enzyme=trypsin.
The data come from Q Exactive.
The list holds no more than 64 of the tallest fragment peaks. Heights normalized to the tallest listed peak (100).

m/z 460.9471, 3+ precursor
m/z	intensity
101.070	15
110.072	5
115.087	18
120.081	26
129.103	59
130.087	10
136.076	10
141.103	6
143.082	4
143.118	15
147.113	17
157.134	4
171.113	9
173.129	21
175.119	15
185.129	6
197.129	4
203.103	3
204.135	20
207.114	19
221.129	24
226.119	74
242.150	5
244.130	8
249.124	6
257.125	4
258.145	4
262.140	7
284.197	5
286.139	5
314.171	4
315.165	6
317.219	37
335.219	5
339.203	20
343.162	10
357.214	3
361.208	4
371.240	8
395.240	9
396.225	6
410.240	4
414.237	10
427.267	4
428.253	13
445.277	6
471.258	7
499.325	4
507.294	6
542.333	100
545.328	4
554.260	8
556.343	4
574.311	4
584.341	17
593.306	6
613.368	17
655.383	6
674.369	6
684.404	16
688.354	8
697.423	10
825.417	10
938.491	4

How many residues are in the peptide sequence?
14 residues long.

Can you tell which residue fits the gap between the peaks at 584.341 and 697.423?
Here the gap is 113.082, a match for leucine or isoleucine (L/I) with its residue mass of 113.084.

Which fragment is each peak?
147.113 y1 +K, 204.135 y2 +G, 317.219 y3 +I, 445.277 y4 +Q, 542.333 y5 +P, 613.368 y6 +A, 684.404 y7 +A, 357.214 b3 +IKD, 414.237 b4 +G, 584.341 b6 +IG, 697.423 b7 +L, 129.103 y1-H2O, 130.087 y1-NH3, 427.267 y4-H2O, 428.253 y4-NH3, 339.203 b3-H2O, 396.225 b4-H2O, 556.343 a6, 242.150 internal-GLA, 284.197 internal-IGL, 286.139 internal-DGI, 343.162 internal-DGIG, 410.240 internal-APQI, 101.070 Imm-Q

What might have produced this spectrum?
IKDGIGLAAPQIGK
Probability correct: 99%

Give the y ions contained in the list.
y1, y2, y3, y4, y5, y6 and y7.

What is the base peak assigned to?
m/z 542.333 = y5; the last 5 residues (PQIGK), charge 1+.

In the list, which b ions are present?
b3, b4, b6 and b7.